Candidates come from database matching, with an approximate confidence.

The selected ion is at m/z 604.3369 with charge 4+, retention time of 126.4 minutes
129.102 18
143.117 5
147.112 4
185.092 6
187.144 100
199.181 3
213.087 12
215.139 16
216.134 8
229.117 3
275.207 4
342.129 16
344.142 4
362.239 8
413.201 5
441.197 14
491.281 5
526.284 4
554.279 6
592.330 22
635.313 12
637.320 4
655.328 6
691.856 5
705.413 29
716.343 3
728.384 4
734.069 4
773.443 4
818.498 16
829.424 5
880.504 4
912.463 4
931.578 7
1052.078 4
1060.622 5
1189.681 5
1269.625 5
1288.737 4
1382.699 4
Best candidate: TLPDEVLTKEVEELILTESKK
Match probability: 99%
Other possibilities: none found
PTMs: none | Calculated monoisotopic mass: 2413.3203 Da | Explained intensity: 84% | Cleavages seen: 14 of 20 | Source protein: Apoptosis inhibitor 5 (Api5, O35841) | Residues: 161-181 | Species: Mus musculus
Fragment matches:
y1-H2O 129.102
y1 147.112
internal PD-CO 185.092
a2 187.144
internal PD 213.087
b2 215.139
internal SK 216.134
internal EV 229.117
y2 275.207
internal PDE 342.129
internal DEV 344.142
y3 362.239
internal PDEV 441.197
y4 491.281
internal PDEVL 554.279
y5 592.330
b6-H2O 637.320
b6 655.328
y6 705.413
y19^3 734.069
y13^2 773.443
y7 818.498
y15^2 880.504
y8 931.578
y18^2 1052.078
y9 1060.622
y11 1288.737

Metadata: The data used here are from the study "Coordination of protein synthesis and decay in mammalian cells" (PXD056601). Sample species: Mus musculus. enzyme=trypsin. Spectra from Orbitrap Exploris 480, fragmentation method HCD.